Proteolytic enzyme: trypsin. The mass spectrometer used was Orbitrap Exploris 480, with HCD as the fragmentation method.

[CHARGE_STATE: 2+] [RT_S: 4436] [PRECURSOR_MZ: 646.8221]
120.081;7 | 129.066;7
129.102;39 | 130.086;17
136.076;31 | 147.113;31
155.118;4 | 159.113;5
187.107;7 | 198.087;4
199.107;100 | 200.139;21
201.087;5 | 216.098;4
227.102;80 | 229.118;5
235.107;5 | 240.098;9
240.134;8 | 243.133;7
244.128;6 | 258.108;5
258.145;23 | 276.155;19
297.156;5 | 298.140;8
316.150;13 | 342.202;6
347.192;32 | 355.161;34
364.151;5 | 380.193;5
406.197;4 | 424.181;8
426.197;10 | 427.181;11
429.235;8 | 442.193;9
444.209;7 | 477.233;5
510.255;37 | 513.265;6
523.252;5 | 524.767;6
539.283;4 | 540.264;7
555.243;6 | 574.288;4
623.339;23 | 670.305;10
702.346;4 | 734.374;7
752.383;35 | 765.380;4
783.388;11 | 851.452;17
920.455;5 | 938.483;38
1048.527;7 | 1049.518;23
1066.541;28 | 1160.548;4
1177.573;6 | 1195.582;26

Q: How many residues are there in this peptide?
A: A total of 11 residues.

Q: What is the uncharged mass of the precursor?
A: It comes to 1291.630 Da, via (m/z − 1.00728) × 2.

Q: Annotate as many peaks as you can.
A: y1 (147.113) | y2 (276.155) | y3 (347.192) | y4 (510.255) | y5 (623.339) | y6 (752.383) | y7 (851.452) | y8 (938.483) | y9 (1066.541) | y10 (1195.582) | b2 (227.102) | b3 (355.161) | b4 (442.193) | b6 (670.305) | b7 (783.388) | y1-H2O (129.102) | y1-NH3 (130.086) | y2-H2O (258.145) | y6-H2O (734.374) | y9-H2O (1048.527) | y9-NH3 (1049.518) | y9-H2O²⁺ (524.767) | y10-H2O (1177.573) | b4-H2O (424.181) | b5-H2O (523.252) | b7-H2O (765.380) | a2 (199.107) | SV-CO internal (159.113) | SV internal (187.107) | QS-H2O internal (198.087) | AE internal (201.087) | QS internal (216.098) | VE internal (229.118) | YA internal (235.107) | EQ-H2O internal (240.098) | EL internal (243.133) | EQ internal (258.108) | SVE-H2O internal (298.140) | SVE internal (316.150) | VEL internal (342.202) | YAE internal (364.151) | ELY internal (406.197) | SVEL internal (429.235) | EQSV internal (444.209) | ELYA internal (477.233) | imm(Y) (136.076)

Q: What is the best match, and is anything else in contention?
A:
- PEQSVELYAEK (high, 99%)

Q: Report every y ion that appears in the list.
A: y1, y2, y3, y4, y5, y6, y7, y8, y9 and y10.

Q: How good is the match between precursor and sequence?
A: The error is 0.0 ppm, given a calculated m/z of 646.8221.

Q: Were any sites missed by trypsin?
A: The peptide contains none.

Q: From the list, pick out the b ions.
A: b2, b3, b4, b6 and b7.